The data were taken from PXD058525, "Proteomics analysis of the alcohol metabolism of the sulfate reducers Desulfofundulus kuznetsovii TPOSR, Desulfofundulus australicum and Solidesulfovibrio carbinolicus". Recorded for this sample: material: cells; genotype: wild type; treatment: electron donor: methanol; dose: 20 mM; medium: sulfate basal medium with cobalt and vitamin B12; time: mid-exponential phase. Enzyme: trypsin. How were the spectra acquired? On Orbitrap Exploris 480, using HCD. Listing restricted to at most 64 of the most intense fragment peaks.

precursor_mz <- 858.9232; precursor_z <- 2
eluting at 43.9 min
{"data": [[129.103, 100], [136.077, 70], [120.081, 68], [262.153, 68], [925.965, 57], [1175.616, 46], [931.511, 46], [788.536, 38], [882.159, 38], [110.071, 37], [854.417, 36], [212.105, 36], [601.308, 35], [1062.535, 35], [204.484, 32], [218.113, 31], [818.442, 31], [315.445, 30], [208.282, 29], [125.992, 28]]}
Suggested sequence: KPVMAGEEEVRDNSR (confidence 60%) / something else (confidence 40%)
Measured neutral mass: 1715.832 Da
Peak identities:
  262.153 y2